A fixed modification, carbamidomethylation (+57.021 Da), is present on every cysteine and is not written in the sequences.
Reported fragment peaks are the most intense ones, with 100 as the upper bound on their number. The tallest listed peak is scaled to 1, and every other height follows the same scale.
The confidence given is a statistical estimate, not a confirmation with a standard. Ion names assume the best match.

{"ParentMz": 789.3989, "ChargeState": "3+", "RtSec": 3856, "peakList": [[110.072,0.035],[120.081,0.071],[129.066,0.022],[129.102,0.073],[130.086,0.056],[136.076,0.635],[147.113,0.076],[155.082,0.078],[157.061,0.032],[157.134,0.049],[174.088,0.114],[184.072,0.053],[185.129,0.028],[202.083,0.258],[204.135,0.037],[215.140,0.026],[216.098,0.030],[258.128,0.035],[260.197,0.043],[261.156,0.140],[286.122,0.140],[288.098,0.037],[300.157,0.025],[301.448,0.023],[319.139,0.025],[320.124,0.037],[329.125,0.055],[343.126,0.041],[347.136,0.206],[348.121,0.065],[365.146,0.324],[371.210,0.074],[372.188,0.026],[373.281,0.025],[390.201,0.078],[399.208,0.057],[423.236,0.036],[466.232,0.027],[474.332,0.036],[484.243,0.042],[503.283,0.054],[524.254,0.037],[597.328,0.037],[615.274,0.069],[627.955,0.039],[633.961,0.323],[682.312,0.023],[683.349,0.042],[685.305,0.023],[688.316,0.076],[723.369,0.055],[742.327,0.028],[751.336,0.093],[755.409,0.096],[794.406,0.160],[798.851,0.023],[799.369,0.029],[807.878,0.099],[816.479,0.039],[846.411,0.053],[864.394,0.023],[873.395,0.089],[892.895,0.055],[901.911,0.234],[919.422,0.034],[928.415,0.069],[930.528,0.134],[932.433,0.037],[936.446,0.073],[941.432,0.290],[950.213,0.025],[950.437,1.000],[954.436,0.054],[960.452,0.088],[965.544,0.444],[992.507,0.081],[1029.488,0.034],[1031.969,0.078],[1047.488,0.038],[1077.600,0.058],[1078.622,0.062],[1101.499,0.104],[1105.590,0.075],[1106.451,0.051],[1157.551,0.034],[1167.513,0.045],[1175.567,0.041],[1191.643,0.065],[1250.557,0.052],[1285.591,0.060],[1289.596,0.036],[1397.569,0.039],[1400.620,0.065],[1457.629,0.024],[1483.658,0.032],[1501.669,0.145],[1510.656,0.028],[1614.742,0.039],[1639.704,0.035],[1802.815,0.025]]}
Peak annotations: 147.113 [y1 +K], 260.197 [y2 +L], 373.281 [y3 +L], 474.332 [y4 +T], 816.479 [y7 +NDI], 930.528 [y8 +N], 1077.600 [y9 +F], 1191.643 [y10 +N], 185.129 [b2 +AI], 423.236 [b4 +TH], 683.349 [b6 +PY], 846.411 [b7 +Y], 960.452 [b8 +N], 1047.488 [b9 +S], 524.254 [b9(2+)], 1175.567 [b10 +Q], 1289.596 [b11 +N], 129.102 [y1-H2O], 130.086 [y1-NH3], 1029.488 [b9-H2O], 1157.551 [b10-H2O], 157.134 [a2], 347.136 [YNS-H2O internal], 365.146 [YNS internal], 110.072 [immonium H], 120.081 [immonium F], 136.076 [immonium Y]
Candidate sequences:
- AITHPYYNSQNFNNDITLLK (prob. 99%)
Chemical formula: C107H160N28O33
Precursor error: +1.9 ppm
Bonds covered: 14 of 19
Protein match: chymotrypsin (ctrl, Q66HW9)
Protein positions: 105-124

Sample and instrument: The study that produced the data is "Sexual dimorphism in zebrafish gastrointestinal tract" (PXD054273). The sample material stems from Danio rerio. Experimental condition: material: gastrointestinal tract. Cleaved with trypsin. Fragmentation: HCD; instrument: Q Exactive HF.